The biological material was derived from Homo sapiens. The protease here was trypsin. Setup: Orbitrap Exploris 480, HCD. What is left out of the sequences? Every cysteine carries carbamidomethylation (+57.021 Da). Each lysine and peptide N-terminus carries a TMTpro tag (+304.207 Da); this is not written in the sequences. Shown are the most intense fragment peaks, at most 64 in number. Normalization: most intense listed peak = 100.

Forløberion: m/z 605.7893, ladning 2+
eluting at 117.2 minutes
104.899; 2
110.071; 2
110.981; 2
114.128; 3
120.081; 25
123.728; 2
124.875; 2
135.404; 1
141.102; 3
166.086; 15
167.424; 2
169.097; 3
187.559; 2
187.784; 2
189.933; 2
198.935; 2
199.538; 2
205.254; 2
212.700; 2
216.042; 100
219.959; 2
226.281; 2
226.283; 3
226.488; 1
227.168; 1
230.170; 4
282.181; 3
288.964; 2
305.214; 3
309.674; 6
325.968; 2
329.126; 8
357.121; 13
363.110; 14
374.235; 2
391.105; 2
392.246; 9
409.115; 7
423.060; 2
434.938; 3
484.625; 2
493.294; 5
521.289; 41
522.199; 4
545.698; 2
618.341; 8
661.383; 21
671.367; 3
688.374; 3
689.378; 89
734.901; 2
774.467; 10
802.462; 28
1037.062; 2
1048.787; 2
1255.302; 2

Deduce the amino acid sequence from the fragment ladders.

The precursor ion (m/z 605.7893, charge 2+) has a neutral mass of 1209.564 Da.

y ladder, read from the C-terminal end, beginning with water plus a proton (19.018):
y1 166.086: +147.068 = F
y2 409.115: +243.029 = Y(+79.97)
y3 522.199: +113.084 = L/I
Subtract the last y ion from the whole peptide (MH+): 688.37 = a gap, left open

b series, read from the N-terminus, beginning at a proton (1.007):
b1 392.246: +391.239 = S with the terminal +304.21
b2 521.289: +129.043 = E
b3 618.341: +97.052 = P
b4 689.378: +71.037 = A
b5 802.462: +113.084 = L/I
The last b ion falls 390.10 short of MH+ minus water, which corresponds to a gap, left open

The matched peptide is SEPALY(ph)F, calculated mass 1209.564 Da. Note that the steps do not separate L from I.

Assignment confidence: confident, 99%
Peak labels:
216.042,immonium Y(ph)
689.378,b4
521.289,b2
802.462,b5
120.081,immonium F
661.383,a4
166.086,y1
357.121,internal LY(ph)
774.467,a5
392.246,b1
618.341,b3
329.126,internal LY(ph)-CO
409.115,y2
493.294,a2
522.199,y3
282.181,internal PAL
671.367,b4-H2O
141.102,internal PA-CO
305.214,intact tag
169.097,internal PA
391.105,y2-H2O